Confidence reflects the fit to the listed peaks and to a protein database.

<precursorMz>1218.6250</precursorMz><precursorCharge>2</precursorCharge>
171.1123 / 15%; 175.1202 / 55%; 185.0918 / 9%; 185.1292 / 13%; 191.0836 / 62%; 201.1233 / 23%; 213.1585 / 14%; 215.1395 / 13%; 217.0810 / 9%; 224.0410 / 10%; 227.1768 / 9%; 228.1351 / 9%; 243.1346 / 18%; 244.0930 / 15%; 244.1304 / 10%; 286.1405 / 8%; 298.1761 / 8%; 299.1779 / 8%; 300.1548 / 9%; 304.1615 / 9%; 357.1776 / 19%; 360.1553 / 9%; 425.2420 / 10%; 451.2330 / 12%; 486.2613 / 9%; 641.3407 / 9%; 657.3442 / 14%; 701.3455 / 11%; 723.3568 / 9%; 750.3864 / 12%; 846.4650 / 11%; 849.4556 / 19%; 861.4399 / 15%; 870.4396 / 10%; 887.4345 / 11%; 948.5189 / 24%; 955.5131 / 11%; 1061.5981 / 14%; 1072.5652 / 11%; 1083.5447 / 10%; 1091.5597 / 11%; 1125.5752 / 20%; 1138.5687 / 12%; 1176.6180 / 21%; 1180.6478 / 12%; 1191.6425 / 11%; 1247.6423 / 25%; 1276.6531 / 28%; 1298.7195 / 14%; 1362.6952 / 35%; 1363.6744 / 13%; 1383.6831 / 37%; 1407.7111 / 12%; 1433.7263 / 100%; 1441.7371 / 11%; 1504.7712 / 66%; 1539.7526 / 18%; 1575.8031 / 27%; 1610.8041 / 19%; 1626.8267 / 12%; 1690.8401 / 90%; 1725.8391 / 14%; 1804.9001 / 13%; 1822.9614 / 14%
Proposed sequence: ITTTTDLDAAADADIVVEAVFER
How sure: high
Could also be: none
PTMs: none
Calculated monoisotopic mass: 2435.2068 Da
Intensity explained: 48%
Cleavages seen: 15 of 22
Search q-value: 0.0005
Protein match: 3-hydroxybutyryl-CoA dehydrogenase (fadB2, A0ABY3YYU1)
Observed mass: 2435.235 Da
What each peak is: 171.1123 = internal-AV, 175.1202 = y1, 213.1585 = internal-IV, 215.1395 = b2, 217.0810 = internal-TD, 298.1761 = b3-H2O, 300.1548 = internal-LDA, 304.1615 = y2, 451.2330 = y3, 750.3864 = y6, 849.4556 = y7, 948.5189 = y8, 1061.5981 = y9, 1176.6180 = y10, 1247.6423 = y11, 1362.6952 = y12, 1433.7263 = y13, 1504.7712 = y14, 1575.8031 = y15, 1690.8401 = y16

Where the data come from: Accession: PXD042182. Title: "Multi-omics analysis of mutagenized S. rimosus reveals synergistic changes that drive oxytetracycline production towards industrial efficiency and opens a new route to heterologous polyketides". The biological source of the sample is Streptomyces rimosus subsp. rimosus. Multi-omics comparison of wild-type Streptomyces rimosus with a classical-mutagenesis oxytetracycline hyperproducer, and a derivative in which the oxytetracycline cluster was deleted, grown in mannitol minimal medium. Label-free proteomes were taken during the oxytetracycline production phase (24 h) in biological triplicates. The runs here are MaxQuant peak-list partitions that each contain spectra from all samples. Sample details: material: cells. Enzyme: trypsin. Tandem mass spectra were obtained on Q Exactive HF. The peak lists were processed by MaxQuant, which moves fragments of known charge to their 1+ m/z.